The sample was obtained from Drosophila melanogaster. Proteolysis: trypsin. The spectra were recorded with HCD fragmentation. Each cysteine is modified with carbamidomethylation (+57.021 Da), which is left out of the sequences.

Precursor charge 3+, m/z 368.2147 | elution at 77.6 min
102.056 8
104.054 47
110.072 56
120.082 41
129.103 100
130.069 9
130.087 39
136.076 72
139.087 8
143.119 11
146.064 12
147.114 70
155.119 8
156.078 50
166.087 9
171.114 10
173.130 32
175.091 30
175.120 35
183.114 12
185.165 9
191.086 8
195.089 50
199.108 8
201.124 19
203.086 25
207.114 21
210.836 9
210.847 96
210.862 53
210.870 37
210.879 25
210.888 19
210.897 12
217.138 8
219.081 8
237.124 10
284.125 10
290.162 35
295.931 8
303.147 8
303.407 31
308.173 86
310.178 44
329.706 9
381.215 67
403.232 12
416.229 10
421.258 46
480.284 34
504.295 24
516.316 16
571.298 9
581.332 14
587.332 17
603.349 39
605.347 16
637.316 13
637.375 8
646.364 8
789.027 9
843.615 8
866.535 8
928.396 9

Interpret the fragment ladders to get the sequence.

Neutral precursor mass: 1101.622 Da, from m/z 368.2147 at charge 3+.

y ions read from the C-terminal end; the starting point is water plus a proton (19.018):
y1 147.114: +128.096 = K
y2 310.178: +163.064 = Y
y3 381.215: +71.037 = A
y4 480.284: +99.069 = V
y5 581.332: +101.048 = T
Remaining mass between the last y ion and MH+: 521.30 = a gap, not read here

b series, reading in from the N-terminus, initial value a proton (1.007):
b2 195.089: +194.082 = a gap consistent with G + H
b3 308.173: +113.084 = L/I
b4 421.258: +113.085 = L/I

Given the precursor mass, the b ion at 421.258 and the y ion at 581.332 break bonds that are 101.05 apart: T

These singly charged ions give only part of the sequence: <gap 194.082>LLTTVAYK. Read L as L or I.

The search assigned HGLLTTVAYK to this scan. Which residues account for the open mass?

194.082 Da is HG, whose residues add up to 194.080.
Calculated mass 1101.618 Da; observed 1101.622 Da.

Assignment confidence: 99%
Peaks accounted for:
imm. H 110.072
y1-H2O 129.103
y1-NH3 130.087
imm. Y 136.076
y1 147.114
b2 195.089
b3-H2O 290.162
b3 308.173
y2 310.178
y3 381.215
b4 421.258
y4 480.284
b5-H2O 504.295
y5 581.332
b6-H2O 605.347